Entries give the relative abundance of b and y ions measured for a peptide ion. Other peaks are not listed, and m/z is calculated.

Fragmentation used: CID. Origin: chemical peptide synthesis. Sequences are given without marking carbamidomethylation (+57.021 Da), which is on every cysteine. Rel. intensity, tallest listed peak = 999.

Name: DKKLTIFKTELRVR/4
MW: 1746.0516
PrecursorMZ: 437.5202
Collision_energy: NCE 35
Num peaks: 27
175.119 36 y1
244.129 36 b2
272.190 999 y4(2+)
274.187 89 y2
336.711 107 y5(2+)
350.224 196 b6(2+)
359.222 36 b9(3+)
372.224 18 b3
387.235 250 y6(2+)
402.236 18 b10(3+)
421.591 125 y10(3+)
423.758 89 b7(2+)
451.283 285 y7(2+)
459.286 196 y11(3+)
485.308 36 b4
487.805 36 b8(2+)
491.964 18 b12(3+)
501.984 892 y12(3+)
524.817 428 y8(2+)
543.373 89 y4
544.682 36 y13(3+)
581.359 125 y9(2+)
586.356 36 b5
602.850 196 b10(2+)
631.883 107 y10(2+)
688.425 125 y11(2+)
699.440 36 b6

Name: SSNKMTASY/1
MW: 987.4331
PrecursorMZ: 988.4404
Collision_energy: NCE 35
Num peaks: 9
417.209 180 b4
441.198 10 y4
548.250 440 b5
572.238 40 y5
649.297 320 b6
700.333 110 y6
720.334 999 b7
807.367 659 b8
814.376 110 y7

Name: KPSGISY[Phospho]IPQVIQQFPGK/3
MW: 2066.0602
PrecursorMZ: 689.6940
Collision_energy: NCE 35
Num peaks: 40
226.155 50 b2
242.150 20 b5(2+)
301.187 340 y3
313.187 30 b3
370.208 10 b4
407.181 30 b7(2+)
409.232 110 y7(2+)
448.255 190 y4
458.766 120 y8(2+)
463.723 40 b8(2+)
483.293 60 b5
512.249 90 b9(2+)
522.795 10 y9(2+)
570.325 40 b6
571.322 919 y10(2+)
576.314 719 y5
625.813 999 b11(2+)
627.864 150 y11(2+)
682.355 130 b12(2+)
704.373 360 y6
746.384 250 b13(2+)
749.379 40 y12(2+)
792.895 70 y13(2+)
810.413 400 b14(2+)
813.354 170 b7
817.457 679 y7
849.437 60 y14(2+)
883.948 879 b15(2+)
916.525 470 y8
921.464 60 y16(2+)
926.438 649 b8
932.474 130 b16(2+)
960.985 130 b17(2+)
969.990 40 y17(2+)
1023.491 80 b9
1044.584 60 y9
1141.636 60 y10
1151.550 160 b10
1250.618 80 b11
1363.702 20 b12

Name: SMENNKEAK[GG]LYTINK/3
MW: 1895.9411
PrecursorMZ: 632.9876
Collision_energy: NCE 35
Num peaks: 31
219.080 130 b2
261.156 160 y2
319.679 10 y5(2+)
348.122 70 b3
374.240 90 y3
417.177 30 b7(2+)
452.695 20 b8(2+)
462.165 50 b4
475.287 430 y4
497.290 230 y7(2+)
532.809 250 y8(2+)
573.764 589 b9(2+)
576.208 80 b5
597.330 60 y9(2+)
638.351 180 y5
661.377 160 y10(2+)
704.303 60 b6
711.838 230 b11(2+)
718.399 150 y11(2+)
751.435 699 y6
762.362 200 b12(2+)
775.420 629 y12(2+)
818.904 240 b13(2+)
833.346 120 b7
839.942 999 y13(2+)
875.925 290 b14(2+)
904.383 240 b8
905.462 130 y14(2+)
993.573 40 y7
1064.610 20 y8
1146.521 20 b9

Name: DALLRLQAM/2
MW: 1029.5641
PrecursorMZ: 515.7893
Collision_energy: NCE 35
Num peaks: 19
150.058 100 y1
187.071 110 b2
221.095 490 y2
300.155 360 b3
349.154 80 y3
366.215 10 y6(2+)
405.745 60 b7(2+)
413.239 180 b4
422.757 380 y7(2+)
441.264 759 b8(2+)
458.276 30 y8(2+)
462.238 210 y4
569.341 250 b5
618.339 430 y5
682.425 210 b6
731.423 539 y6
810.483 999 b7
844.507 110 y7
881.520 450 b8

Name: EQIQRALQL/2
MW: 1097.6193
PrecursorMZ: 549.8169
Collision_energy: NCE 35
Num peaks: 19
258.108 50 b2
260.160 290 y2
363.698 10 b6(2+)
364.724 20 y6(2+)
371.193 40 b3
373.245 80 y3
420.240 80 b7(2+)
421.266 60 y7(2+)
444.282 60 y4
484.270 999 b8(2+)
485.296 40 y8(2+)
499.251 30 b4
600.383 230 y5
655.352 70 b5
726.389 80 b6
728.441 170 y6
839.473 360 b7
841.525 140 y7
967.532 20 b8

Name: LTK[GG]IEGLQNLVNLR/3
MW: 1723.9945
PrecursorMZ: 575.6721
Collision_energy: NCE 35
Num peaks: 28
175.119 10 y1
201.627 20 y3(2+)
215.139 50 b2
288.203 40 y2
364.724 40 y6(2+)
402.246 320 y3
428.754 110 y7(2+)
435.258 80 b7(2+)
457.277 100 b3
485.296 70 y8(2+)
499.287 160 b8(2+)
501.314 999 y4
513.806 80 y9(2+)
556.309 130 b9(2+)
612.851 769 b10(2+)
614.398 160 y5
634.870 90 y11(2+)
662.385 140 b11(2+)
699.404 100 b5
719.407 50 b12(2+)
728.441 330 y6
756.425 410 b6
775.949 50 b13(2+)
806.462 140 y13(2+)
856.500 60 y7
869.509 110 b7
997.568 40 b8
1111.611 10 b9

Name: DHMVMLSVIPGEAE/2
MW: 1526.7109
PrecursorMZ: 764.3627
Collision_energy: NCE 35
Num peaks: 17
483.202 10 b4
502.214 999 y5
614.242 20 b5
615.298 180 y6
655.318 30 b12(2+)
690.836 90 b13(2+)
706.849 30 y13(2+)
714.367 20 y7
727.327 100 b6
801.399 60 y8
814.359 30 b7
913.427 110 b8
914.483 70 y9
1026.511 999 b9
1045.523 20 y10
1123.564 10 b10
1309.628 30 b12

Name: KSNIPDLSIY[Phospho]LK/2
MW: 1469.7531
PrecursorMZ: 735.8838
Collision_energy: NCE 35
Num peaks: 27
216.134 10 b2
260.197 20 y2
330.177 10 b3
408.717 20 y6(2+)
443.261 140 b4
503.227 120 y3
514.757 10 y8(2+)
540.314 10 b5
571.299 20 y9(2+)
606.289 30 b10(2+)
616.311 50 y4
628.320 10 y10(2+)
655.341 160 b6
662.831 20 b11(2+)
671.836 40 y11(2+)
703.343 180 y5
768.425 70 b7
816.427 220 y6
855.457 30 b8
931.454 40 y7
968.541 100 b9
1028.506 999 y8
1141.590 60 y9
1211.571 70 b10
1255.633 70 y10
1324.655 110 b11
1342.665 130 y11

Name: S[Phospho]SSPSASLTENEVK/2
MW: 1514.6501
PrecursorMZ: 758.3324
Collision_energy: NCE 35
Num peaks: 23
246.181 20 y2
255.038 70 b2
342.070 80 b3
375.224 20 y3
489.267 90 y4
526.154 30 b5
587.801 999 y11(2+)
597.192 60 b6
618.309 130 y5
631.317 240 y12(2+)
684.224 40 b7
719.357 330 y6
797.308 20 b8
832.441 150 y7
898.355 10 b9
919.473 400 y8
990.510 100 y9
1027.398 10 b10
1077.542 30 y10
1141.441 20 b11
1174.595 480 y11
1270.484 30 b12
1369.552 40 b13

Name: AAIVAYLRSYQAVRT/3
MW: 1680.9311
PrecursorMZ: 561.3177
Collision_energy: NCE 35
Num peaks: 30
256.166 116 b3
276.167 46 y2
287.669 46 y5(2+)
355.234 116 b4
369.201 23 y6(2+)
375.235 70 y3
412.717 46 y7(2+)
426.271 186 b5
429.763 93 b8(2+)
446.272 139 y4
473.279 93 b9(2+)
490.767 232 y8(2+)
547.309 697 y9(2+)
554.811 627 b10(2+)
574.331 186 y5
589.334 116 b6
618.840 116 b11(2+)
628.841 511 y10(2+)
654.359 163 b12(2+)
664.359 767 y11(2+)
702.419 163 b7
703.893 209 b13(2+)
713.894 743 y12(2+)
737.394 70 y6
770.436 349 y13(2+)
781.944 999 b14(2+)
805.954 70 y14(2+)
824.426 46 y7
858.520 46 b8
945.552 46 b9

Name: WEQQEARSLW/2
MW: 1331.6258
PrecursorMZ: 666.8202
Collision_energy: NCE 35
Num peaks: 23
205.097 185 y1
316.129 214 b2
318.181 57 y2
405.213 57 y3
444.188 114 b3
445.230 29 y7(2+)
464.717 157 b7(2+)
508.233 271 b8(2+)
509.259 185 y8(2+)
561.314 314 y4
564.775 999 b9(2+)
572.246 71 b4
573.781 43 y9(2+)
632.352 385 y5
701.289 128 b5
761.394 271 y6
772.326 100 b6
889.453 271 y7
928.427 314 b7
1015.459 128 b8
1017.511 414 y8
1128.543 885 b9
1146.554 71 y9